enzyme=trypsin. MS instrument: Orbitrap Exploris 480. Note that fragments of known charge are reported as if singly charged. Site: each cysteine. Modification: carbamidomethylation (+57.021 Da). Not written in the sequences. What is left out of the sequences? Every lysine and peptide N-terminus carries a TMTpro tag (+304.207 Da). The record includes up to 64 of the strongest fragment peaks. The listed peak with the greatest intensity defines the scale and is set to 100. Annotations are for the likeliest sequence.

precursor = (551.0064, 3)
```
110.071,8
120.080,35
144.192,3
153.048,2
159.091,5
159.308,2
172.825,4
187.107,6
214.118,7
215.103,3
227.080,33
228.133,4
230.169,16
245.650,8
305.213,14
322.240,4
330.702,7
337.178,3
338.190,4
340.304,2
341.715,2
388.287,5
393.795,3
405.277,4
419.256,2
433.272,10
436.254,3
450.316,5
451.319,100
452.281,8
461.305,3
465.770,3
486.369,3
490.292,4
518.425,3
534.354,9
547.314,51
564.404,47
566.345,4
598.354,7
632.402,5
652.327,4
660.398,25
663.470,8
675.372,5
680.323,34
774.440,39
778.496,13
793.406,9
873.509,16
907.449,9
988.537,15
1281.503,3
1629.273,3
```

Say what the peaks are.
y1 (451.32), y2 (564.40), y3 (663.47), y4 (778.50), b1 (433.27), b2 (490.29), b3 (547.31), b4 (660.40), b5 (774.44), b6 (873.51), b7 (988.54), a1 (405.28), a4 (632.40), int VD-CO (187.11), int NV (214.12), int VD (215.10), int LN (228.13), whole tag (305.21)

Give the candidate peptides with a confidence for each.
{"QGGLNVDVLK": "99%"}

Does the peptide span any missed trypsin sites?
Missed cleavages: none.

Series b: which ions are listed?
b1, b2, b3, b4, b5, b6 and b7.